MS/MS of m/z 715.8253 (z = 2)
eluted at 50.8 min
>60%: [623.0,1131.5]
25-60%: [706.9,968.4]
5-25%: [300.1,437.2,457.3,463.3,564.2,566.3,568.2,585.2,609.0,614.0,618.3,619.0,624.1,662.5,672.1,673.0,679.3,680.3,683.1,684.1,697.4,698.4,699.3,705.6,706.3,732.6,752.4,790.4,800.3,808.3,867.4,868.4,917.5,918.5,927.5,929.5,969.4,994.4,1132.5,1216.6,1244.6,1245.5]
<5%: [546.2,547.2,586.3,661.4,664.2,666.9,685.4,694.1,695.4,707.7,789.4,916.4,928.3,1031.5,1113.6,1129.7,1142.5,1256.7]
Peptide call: SVIYTDEGEFDR, probability 99%
Calculated mass: 1429.6361 Da | Precursor mass error: -0.1 ppm | Explained intensity: 61% | Bond coverage: 8 of 11 | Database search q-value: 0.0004 | Protein match: Glycerol dehydrogenase (gldA, P0A9S5) | Species: Escherichia coli | Observed mass: 1429.636 Da | Specificity: one end was not made by the enzyme | Residues whose order the peaks leave open: S1-V2, F10-R12
Labelled peaks: b3 (300.1); y3 (437.2); b4 (463.3); b5-H2O (546.2); b5 (564.2); y4 (566.3); y10-H2O²⁺ (614.0); y10²⁺ (623.0); b6-H2O (661.4); b6 (679.3); p-H2O²⁺ (706.9); y6 (752.4); b7-H2O (790.4); b7 (808.3); y7 (867.4); y7+i (868.4); y8 (968.4); y8+i (969.4); b9 (994.4); y9 (1131.5); y9+i (1132.5); y10 (1244.6); y10+i (1245.5)

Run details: The sample under study is from Escherichia coli. The sample: method: C18 nanoLC, Orbitrap Fusion Lumos, positive mode, DDA CID. Peptides were produced with trypsin as the protease. Fragmentation technique: CID. Fragments were measured at unit resolution, so match them within 0.5 m/z.